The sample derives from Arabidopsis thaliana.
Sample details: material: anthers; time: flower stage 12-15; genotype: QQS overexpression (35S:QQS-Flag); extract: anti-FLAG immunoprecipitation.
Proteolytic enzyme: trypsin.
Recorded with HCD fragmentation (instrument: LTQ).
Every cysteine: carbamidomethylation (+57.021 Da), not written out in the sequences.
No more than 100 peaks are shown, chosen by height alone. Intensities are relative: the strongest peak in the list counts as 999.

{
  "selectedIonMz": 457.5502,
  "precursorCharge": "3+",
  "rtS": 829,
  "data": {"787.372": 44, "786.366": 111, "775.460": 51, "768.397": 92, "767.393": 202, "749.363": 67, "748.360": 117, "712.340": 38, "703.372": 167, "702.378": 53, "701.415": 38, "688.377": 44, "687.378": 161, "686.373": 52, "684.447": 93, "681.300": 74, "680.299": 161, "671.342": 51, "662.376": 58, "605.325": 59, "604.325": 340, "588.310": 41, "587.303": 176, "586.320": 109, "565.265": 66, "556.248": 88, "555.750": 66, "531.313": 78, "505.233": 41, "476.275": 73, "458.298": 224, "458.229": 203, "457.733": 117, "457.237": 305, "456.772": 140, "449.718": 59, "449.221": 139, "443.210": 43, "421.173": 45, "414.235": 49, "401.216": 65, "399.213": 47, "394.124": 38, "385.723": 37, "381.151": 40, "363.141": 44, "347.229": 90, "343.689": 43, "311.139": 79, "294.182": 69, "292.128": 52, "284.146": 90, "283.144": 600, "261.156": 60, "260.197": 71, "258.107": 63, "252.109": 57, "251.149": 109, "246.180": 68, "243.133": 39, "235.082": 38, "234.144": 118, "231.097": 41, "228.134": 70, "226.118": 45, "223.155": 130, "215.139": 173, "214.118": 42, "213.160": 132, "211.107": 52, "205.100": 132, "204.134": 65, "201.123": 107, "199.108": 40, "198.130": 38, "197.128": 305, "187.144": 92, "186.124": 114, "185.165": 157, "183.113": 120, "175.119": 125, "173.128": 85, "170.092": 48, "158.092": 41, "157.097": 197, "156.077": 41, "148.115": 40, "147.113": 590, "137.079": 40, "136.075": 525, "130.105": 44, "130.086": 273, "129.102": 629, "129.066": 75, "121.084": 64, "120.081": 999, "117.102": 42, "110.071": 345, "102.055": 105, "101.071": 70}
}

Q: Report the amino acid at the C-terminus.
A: Residue: lysine (K).

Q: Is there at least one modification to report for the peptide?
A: The answer is no.

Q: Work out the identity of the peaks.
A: 147.113 y1, 204.134 y2, 748.360 y7, 443.210 y8^2, 243.133 b2, 129.102 y1-18, 130.086 y1-17, 186.124 y2-18, 555.750 y10-18^2, 102.055 a1, 215.139 a2, 363.141 ENH-18 internal, 381.151 ENH internal, 110.071 imm H, 120.081 imm F, 121.084 imm F M+1, 130.105 y1-18 M+1, 148.115 y1 M+1, 556.248 y10-18^2 M+1, 749.363 y7 M+1

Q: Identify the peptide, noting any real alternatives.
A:
1. ELENHPDFNAGK: 0.98

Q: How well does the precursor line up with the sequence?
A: The m/z calculates to 457.5494, so the error is +1.8 ppm.

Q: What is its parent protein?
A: Isoaspartyl peptidase/L-asparaginase 1 (At5g08100, P50287), residues 58 to 69 (other genes whose proteins hold it: 2).